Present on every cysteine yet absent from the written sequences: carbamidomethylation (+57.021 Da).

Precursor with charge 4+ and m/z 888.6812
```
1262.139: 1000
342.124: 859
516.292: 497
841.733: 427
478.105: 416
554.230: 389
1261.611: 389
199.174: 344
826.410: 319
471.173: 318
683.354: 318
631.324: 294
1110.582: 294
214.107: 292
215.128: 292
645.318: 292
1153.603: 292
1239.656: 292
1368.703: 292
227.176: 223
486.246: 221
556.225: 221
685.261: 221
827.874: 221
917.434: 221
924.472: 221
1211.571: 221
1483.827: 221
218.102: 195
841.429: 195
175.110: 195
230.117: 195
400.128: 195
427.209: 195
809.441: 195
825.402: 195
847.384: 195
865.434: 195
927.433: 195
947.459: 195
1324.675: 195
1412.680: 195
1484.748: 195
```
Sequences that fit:
#1 LLCSDDINVPDEETIFHALMQWVGHDVQNR, probability 60%
Precursor neutral mass: 3550.696 Da
Labelled peaks:
| m/z | ion |
|---|---|
| 227.176 | b2 |
| 516.292 | y4 |
| 631.324 | y5 |
| 825.402 | y7 |
| 924.472 | y8 |
| 1261.611 | y21²⁺ |

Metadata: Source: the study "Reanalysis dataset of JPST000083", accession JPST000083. Species sampled: Homo sapiens. Conditions of this sample: strain: 414C2 induced pluripotent stem cell line; material: cells. For digestion, trypsin was used. For these measurements the instrument was TripleTOF 5600.